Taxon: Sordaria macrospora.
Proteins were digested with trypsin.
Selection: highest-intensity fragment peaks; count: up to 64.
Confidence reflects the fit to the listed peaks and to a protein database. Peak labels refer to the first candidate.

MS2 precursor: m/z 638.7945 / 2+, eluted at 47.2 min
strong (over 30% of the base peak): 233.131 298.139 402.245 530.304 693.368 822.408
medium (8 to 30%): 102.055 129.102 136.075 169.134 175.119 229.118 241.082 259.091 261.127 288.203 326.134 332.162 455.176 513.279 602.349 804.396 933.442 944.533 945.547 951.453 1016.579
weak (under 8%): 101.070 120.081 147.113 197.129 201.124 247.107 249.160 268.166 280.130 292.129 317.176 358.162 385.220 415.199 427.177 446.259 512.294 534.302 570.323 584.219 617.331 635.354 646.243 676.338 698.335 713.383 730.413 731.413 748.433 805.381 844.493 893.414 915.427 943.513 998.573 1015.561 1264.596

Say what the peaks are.
175.12 (y1 +R) | 288.20 (y2 +L) | 402.25 (y3 +N) | 530.30 (y4 +Q) | 693.37 (y5 +Y) | 822.41 (y6 +E) | 951.45 (y7 +E) | 326.13 (b3 +(pyro)-QDV) | 455.18 (b4 +E) | 584.22 (b5 +E) | 385.22 (y3-17) | 512.29 (y4-18) | 513.28 (y4-17) | 676.34 (y5-17) | 804.40 (y6-18) | 805.38 (y6-17) | 933.44 (y7-18) | 298.14 (a3) | 201.12 (internal VE-28) | 229.12 (internal VE) | 241.08 (internal EE-18) | 259.09 (internal EE) | 292.13 (internal YQ) | 358.16 (internal VEE) | 101.07 (Imm-Q) | 102.06 (Imm-E) | 136.08 (Imm-Y)

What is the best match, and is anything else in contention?
(pyro)-QDVEEYQNLR [99%]
Probable second peptide in the scan: M(ox)LATLQGVEAVK, charge 2, m/z 638.35; its peaks: 147.11 (y1) | 261.13 (b2) | 332.16 (b3) | 446.26 (y4) | 602.35 (y6) | 730.41 (y7)